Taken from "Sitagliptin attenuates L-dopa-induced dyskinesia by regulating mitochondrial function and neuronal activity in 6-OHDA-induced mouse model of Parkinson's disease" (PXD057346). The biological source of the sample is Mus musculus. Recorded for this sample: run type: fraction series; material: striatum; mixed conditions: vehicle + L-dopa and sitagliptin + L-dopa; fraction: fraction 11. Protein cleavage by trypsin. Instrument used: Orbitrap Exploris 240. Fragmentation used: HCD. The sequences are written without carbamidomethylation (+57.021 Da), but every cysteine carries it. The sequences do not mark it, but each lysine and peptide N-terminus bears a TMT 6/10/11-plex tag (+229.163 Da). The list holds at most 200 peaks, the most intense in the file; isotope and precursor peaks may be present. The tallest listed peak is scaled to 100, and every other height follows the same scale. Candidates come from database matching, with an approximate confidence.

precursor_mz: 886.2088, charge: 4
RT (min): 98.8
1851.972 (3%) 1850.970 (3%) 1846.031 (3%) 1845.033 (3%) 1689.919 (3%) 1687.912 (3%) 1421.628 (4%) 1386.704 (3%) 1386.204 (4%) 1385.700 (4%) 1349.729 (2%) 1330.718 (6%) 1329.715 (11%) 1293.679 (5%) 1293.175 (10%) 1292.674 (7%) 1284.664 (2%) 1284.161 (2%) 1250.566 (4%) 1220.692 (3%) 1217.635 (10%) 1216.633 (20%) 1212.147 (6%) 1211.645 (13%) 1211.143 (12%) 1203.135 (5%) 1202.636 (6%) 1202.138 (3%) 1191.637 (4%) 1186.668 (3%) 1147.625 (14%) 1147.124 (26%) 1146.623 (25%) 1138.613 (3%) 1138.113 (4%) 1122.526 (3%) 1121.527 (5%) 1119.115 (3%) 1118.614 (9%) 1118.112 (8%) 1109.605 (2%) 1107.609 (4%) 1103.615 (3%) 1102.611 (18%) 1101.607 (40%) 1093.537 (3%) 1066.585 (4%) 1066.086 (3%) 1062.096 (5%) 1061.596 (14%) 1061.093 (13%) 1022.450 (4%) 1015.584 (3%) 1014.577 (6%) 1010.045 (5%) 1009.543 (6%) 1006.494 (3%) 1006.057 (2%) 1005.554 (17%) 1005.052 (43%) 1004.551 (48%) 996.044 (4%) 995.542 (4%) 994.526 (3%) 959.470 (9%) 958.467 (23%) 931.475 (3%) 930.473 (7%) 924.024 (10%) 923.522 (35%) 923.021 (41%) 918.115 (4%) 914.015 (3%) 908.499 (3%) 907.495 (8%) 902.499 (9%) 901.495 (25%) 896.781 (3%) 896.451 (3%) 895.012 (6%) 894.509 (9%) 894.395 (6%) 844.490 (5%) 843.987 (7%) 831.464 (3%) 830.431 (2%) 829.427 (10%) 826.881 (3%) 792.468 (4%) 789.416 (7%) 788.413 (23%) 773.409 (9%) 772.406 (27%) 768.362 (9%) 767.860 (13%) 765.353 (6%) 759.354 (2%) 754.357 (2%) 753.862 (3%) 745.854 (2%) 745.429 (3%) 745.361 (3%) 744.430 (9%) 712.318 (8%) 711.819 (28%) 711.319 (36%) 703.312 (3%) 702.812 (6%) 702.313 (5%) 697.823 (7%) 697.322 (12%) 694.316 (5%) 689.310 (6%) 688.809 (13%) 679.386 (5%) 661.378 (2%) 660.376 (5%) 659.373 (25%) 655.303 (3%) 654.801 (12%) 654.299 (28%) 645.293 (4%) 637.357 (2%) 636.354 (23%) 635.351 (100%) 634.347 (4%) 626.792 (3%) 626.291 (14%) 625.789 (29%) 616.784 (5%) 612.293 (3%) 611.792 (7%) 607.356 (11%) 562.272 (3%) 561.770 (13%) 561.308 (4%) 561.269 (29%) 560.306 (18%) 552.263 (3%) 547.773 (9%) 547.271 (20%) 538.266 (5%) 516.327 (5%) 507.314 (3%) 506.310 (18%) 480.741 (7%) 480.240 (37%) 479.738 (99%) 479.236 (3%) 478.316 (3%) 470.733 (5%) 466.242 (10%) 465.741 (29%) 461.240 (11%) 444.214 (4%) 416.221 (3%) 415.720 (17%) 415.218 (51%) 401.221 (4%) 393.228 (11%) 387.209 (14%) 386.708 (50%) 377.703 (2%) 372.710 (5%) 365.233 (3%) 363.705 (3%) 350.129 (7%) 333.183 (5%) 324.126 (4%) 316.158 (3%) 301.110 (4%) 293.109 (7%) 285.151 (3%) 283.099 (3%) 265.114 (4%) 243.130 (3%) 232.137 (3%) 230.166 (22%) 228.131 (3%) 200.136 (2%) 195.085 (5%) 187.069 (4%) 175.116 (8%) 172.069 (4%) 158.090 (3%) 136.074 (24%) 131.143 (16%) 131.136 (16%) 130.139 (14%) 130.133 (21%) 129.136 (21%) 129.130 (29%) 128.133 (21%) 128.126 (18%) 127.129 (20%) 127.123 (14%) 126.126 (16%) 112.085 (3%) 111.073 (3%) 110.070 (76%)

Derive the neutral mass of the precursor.
The expression (m/z − 1.00728) × 4 evaluates to 3540.806 Da.

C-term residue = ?
Arginine [R].

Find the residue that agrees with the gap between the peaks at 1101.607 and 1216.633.
A residue mass of 115.027, that of aspartate (D), matches the observed gap of 115.026.

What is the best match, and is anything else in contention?
YLEHGEYEGNLYGTKIDSILEVVQTGR
Confidence in the match: very high

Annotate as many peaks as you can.
m/z 635.351: b3
m/z 479.738: b6++
m/z 110.070: Imm-H
m/z 415.218: b5++
m/z 386.708: b4++
m/z 1004.551: y16++
m/z 1005.052: y16++ 13C
m/z 923.021: y15++
m/z 1101.607: y10
m/z 480.240: b6++ 13C
m/z 711.319: b10++
m/z 923.522: y15++ 13C
m/z 625.789: b8++
m/z 561.269: b7++
m/z 129.130: reporter ion
m/z 711.819: b10++ 13C
m/z 654.299: b9++
m/z 772.406: b4
m/z 1147.124: y19++ 13C
m/z 901.495: y8
m/z 1146.623: y19++
m/z 659.373: y6
m/z 136.074: Imm-Y
m/z 636.354: b3 13C
m/z 958.467: b6
m/z 788.413: y7
m/z 230.166: cleaved tag
m/z 129.136: reporter ion
m/z 130.133: reporter ion
m/z 128.133: reporter ion
m/z 1216.633: y11
m/z 127.129: reporter ion
m/z 506.310: b2
m/z 1102.611: y10 13C
m/z 560.306: y5
m/z 128.126: reporter ion
m/z 415.720: b5++ 13C
m/z 1005.554: y16++ 13C2
m/z 131.143: reporter ion
m/z 131.136: reporter ion
m/z 126.126: reporter ion
m/z 626.291: b8++ 13C
m/z 127.123: reporter ion
m/z 130.139: reporter ion
m/z 387.209: b4++ 13C
m/z 1147.625: y19++ 13C2
m/z 1061.596: y17++ 13C
m/z 1061.093: y17++
m/z 1211.645: y20++ 13C
m/z 561.770: b7++ 13C
m/z 767.860: b11++
m/z 1211.143: y20++
m/z 654.801: b9++ 13C
m/z 1329.715: y12
m/z 607.356: a3
m/z 393.228: b1
m/z 461.240: y4
m/z 1217.635: y11 13C
m/z 829.427: b5
m/z 924.024: y15++ 13C2
m/z 1293.175: y21++ 13C
m/z 959.470: b6 13C
m/z 1118.614: y18++ 13C
m/z 773.409: b4 13C
m/z 768.362: b11++ 13C
m/z 902.499: y8 13C
m/z 894.509: y14++
m/z 1118.112: y18++
m/z 175.116: y1
m/z 712.318: b10++ 13C2
m/z 843.987: y13++
m/z 789.416: y7 13C
m/z 1292.674: y21++
m/z 930.473: a6
m/z 350.129: internal GEY
m/z 293.109: internal EY
m/z 480.741: b6++ 13C2
m/z 1330.718: y12 13C
m/z 895.012: y14++ 13C
m/z 1202.636: y20-NH3++
m/z 1014.577: y9
m/z 702.812: b10-NH3++
m/z 1212.147: y20++ 13C2
m/z 702.313: b10-H2O++
m/z 1293.679: y21++ 13C2
m/z 660.376: y6 13C
m/z 1203.135: y20-NH3++ 13C
m/z 679.386: internal YGTK
m/z 333.183: y3
m/z 616.784: b8-H2O++
m/z 516.327: internal GTK
m/z 844.490: y13++ 13C
m/z 1062.096: y17++ 13C2
m/z 470.733: b6-H2O++
m/z 195.085: internal HG
m/z 1121.527: b7
m/z 1386.204: y23++ 13C
m/z 1138.113: y19-NH3++
m/z 324.126: internal EHG
m/z 1250.566: b8
m/z 996.044: y16-H2O++ 13C
m/z 1385.700: y23++
m/z 265.114: internal EY-CO
m/z 444.214: y4-NH3
m/z 561.308: y5 13C
m/z 1421.628: b10
m/z 995.542: y16-H2O++
m/z 172.069: internal GN
m/z 645.293: b9-H2O++
m/z 301.110: internal EGN
m/z 187.069: internal GE
m/z 1119.115: y18++ 13C2
m/z 552.263: b7-H2O++
m/z 1845.033: y15
m/z 232.137: y2
m/z 1103.615: y10 13C2
m/z 228.131: internal NL
m/z 507.314: b2 13C
m/z 1138.613: y19-NH3++ 13C
m/z 111.073: Imm-H 13C
m/z 1202.138: y20-H2O++
m/z 478.316: a2
m/z 158.090: y1-NH3
m/z 243.130: internal LE
m/z 1015.584: y9 13C
m/z 914.015: y15-H2O++
m/z 703.312: b10-NH3++ 13C
m/z 655.303: b9++ 13C2
m/z 316.158: y3-NH3
m/z 1386.704: y23++ 13C2
m/z 562.272: b7++ 13C2
m/z 1846.031: y15 13C
m/z 365.233: a1
m/z 1122.526: b7 13C
m/z 416.221: b5++ 13C2
m/z 931.475: a6 13C
m/z 283.099: internal EGN-H2O
m/z 626.792: b8++ 13C2
m/z 112.085: Imm-R-NH3
m/z 285.151: internal GNL
m/z 1093.537: a7
m/z 200.136: internal NL-CO
m/z 661.378: y6 13C2
m/z 1006.057: y16++ 13C3
m/z 830.431: b5 13C
m/z 1109.605: y18-NH3++
m/z 377.703: b4-H2O++
m/z 1284.161: y21-NH3++
m/z 637.357: b3 13C2
m/z 759.354: b11-NH3++
m/z 1284.664: y21-NH3++ 13C

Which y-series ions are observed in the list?
y1, y2, y3, y4, y5, y6, y7, y8, y9, y10, y11, y12, y13, y14, y15, y16, y17, y18, y19, y20, y21 and y23.

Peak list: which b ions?
b1, b2, b3, b4, b5, b6, b7, b8, b9, b10 and b11.

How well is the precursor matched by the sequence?
The m/z calculates to 886.2199, so the error is -12.6 ppm.